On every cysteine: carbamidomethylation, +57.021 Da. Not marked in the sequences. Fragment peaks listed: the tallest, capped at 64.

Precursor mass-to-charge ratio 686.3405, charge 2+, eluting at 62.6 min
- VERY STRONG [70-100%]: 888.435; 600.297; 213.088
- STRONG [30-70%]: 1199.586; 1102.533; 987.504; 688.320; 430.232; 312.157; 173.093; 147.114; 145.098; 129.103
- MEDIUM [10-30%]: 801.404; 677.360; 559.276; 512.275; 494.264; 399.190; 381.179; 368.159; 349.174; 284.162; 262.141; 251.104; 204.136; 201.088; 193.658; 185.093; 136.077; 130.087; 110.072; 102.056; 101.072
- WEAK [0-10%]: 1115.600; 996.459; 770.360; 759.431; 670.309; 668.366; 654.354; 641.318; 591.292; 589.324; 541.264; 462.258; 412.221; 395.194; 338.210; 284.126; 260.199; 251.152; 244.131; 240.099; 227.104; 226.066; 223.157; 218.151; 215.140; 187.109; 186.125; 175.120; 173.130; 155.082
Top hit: TAPDVSIEEPEGK (99%)
Modifications: none | Calculated mass: 1370.6565 Da | Precursor mass error: +7.2 ppm | Matched intensity: 74% | Bond coverage: 10 of 12 | Source protein: Neuroblast differentiation-associated protein AHNAK (AHNAK, Q09666) | Species: Homo sapiens | Neutral mass: 1370.666 Da | Residues whose order the peaks leave open: T1-A2, P10-E11
Fragment ions:
- y1, 147.114
- y2, 204.136
- y4, 430.232
- y5, 559.276
- y6, 688.320
- y7, 801.404
- y8, 888.435
- y9, 987.504
- y10, 1102.533
- y11, 1199.586
- y11++, 600.297
- b2, 173.093
- y1-H2O, 129.103
- y1-NH3, 130.087
- y2-H2O, 186.125
- y2-NH3, 187.109
- y4-H2O, 412.221
- y5-H2O, 541.264
- y6-H2O, 670.309
- y11-H2O++, 591.292
- b2-H2O, 155.082
- a2, 145.098
- int(PD-CO), 185.093
- int(PD), 213.088
- int(EP), 227.104
- int(APD), 284.126
- int(PDV), 312.157
- int(PDVS), 399.190
- int(PDVSI), 512.275
- int(PDVSIE), 641.318
- immonium E, 102.056

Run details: Species sampled: Homo sapiens. Recorded for this sample: material: saliva; clinical group: healthy; fraction: 7. Peptides were fragmented with HCD.